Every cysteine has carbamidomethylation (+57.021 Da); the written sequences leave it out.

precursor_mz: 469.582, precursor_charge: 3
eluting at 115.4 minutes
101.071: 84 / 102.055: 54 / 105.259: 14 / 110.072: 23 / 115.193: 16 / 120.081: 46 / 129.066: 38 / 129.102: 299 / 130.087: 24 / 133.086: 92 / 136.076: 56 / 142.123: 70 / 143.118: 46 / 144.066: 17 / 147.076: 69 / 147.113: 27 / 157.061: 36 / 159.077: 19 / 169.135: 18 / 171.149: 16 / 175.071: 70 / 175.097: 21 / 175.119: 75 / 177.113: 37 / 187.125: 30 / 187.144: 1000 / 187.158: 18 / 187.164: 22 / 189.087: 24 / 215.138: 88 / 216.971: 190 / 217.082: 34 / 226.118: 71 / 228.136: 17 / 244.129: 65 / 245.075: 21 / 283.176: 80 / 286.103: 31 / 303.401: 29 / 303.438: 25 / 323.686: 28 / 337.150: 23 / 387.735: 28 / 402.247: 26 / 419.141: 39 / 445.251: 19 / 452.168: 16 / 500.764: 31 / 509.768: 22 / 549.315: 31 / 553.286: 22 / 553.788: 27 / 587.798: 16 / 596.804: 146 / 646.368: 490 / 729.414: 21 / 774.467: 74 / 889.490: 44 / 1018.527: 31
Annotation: 102.055 = imm(E), 120.081 = imm(F), 147.076 = int. SS-CO, 157.061 = int. SS-H2O, 175.071 = int. SS, 175.119 = y1, 187.144 = a2, 189.087 = int. SE-CO, 215.138 = b2, 217.082 = int. SE, 228.136 = int. NL, 244.129 = int. DK, 245.075 = int. ED, 323.686 = y5^2, 387.735 = y6^2, 402.247 = y3, 419.141 = int. SSED, 445.251 = y7^2, 500.764 = y8-H2O^2, 509.768 = y8^2, 549.315 = y4, 553.286 = y9^2, 553.788 = y9^2+i, 587.798 = y10-H2O^2, 596.804 = y10^2, 646.368 = y5, 774.467 = y6, 889.490 = y7, 1018.527 = y8
Peptide call: TISSEDKPFNLR, 99%
Modified residues: none | Chemical formula: C61H99N17O21 | Calculated monoisotopic mass: 1405.7201 Da | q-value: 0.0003 | Precursor neutral mass: 1405.724 Da

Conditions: enzyme=trypsin. These are HCD spectra.